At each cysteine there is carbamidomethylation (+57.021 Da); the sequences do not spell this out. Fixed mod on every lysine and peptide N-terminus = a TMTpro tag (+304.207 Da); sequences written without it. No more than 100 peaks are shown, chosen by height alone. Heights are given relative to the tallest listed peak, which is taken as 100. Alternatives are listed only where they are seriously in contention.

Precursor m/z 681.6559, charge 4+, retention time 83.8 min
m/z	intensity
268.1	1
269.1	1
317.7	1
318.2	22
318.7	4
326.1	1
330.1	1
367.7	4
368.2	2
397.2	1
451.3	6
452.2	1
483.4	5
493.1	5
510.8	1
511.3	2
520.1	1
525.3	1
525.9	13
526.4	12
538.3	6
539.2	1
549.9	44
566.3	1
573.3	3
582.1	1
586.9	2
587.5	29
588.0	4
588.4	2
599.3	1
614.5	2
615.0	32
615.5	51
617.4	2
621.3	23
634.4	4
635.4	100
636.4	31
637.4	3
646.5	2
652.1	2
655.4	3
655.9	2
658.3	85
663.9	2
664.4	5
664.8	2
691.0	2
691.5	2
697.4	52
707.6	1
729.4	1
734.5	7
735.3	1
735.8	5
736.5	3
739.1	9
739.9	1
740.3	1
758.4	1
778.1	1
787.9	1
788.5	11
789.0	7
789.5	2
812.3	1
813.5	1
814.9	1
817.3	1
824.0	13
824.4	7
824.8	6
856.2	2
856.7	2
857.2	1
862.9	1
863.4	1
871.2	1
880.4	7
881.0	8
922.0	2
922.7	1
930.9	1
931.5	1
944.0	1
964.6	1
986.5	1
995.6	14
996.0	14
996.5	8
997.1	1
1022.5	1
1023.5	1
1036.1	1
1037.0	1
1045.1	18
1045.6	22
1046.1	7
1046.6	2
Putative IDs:
* DLKPEDGLVALTEVPSK (99%)
Modified residues: only the fixed ones | Mass error: +0.2 ppm | Measured neutral mass: 2722.594 Da
Ion assignments: 451.3 [y1] | 538.3 [y2] | 635.4 [y3] | 318.2 [y3^2+] | 734.5 [y4] | 367.7 [y4^2+] | 739.1 [b8^2+] | 788.5 [b9^2+] | 824.0 [b10^2+] | 881.0 [b11^2+] | 995.6 [b13^2+] | 1045.1 [b14^2+] | 615.5 [y9-H2O^2+] | 452.2 [y1 13C] | 539.2 [y2 13C] | 636.4 [y3 13C]

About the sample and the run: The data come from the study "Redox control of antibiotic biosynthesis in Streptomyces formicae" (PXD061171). The sample originates from Streptomyces formicae. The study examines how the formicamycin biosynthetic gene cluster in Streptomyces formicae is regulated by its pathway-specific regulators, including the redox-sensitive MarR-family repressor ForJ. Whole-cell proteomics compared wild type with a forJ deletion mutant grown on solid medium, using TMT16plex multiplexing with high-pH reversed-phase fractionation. Protein cleavage by trypsin. The peptide ions were fragmented by CID; the mass spectrometer was Orbitrap Eclipse. Fragment tolerance: 0.5 m/z.